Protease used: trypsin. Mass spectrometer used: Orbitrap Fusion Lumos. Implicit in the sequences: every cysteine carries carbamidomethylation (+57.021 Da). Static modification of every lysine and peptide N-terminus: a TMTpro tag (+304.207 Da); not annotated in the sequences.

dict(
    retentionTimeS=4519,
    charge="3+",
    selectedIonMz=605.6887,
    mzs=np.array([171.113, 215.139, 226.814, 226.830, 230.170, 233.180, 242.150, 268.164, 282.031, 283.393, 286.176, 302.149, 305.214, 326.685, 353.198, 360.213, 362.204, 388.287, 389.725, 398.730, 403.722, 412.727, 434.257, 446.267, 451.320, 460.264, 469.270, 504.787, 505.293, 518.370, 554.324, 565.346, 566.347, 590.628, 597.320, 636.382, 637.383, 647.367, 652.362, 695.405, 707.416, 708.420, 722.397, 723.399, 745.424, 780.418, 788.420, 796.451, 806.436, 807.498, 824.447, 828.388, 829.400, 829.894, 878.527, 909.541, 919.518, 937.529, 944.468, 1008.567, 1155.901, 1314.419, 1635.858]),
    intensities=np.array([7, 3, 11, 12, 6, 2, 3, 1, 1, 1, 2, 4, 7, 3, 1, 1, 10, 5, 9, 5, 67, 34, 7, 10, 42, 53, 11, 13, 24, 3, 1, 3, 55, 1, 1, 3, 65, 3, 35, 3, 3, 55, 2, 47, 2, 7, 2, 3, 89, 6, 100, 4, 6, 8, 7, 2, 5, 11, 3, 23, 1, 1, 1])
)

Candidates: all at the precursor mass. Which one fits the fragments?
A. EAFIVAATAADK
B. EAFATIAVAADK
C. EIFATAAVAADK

Option B.

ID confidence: near certain, 99%
Assignments: 171.113 (internal-AV), 215.139 (internal-TI), 242.150 (internal-AVA), 268.164 (internal-ATI-H2O), 286.176 (internal-ATI), 305.214 (intact tag), 434.257 (b1), 451.320 (y1), 505.293 (b2), 566.347 (y2), 637.383 (y3), 647.367 (y10-NH3²⁺), 652.362 (b3), 695.405 (a4), 708.420 (y4), 723.399 (b4), 796.451 (a5), 806.436 (b5-H2O), 824.447 (b5), 878.527 (y6), 909.541 (a6), 919.518 (b6-H2O), 937.529 (b6), 1008.567 (b7)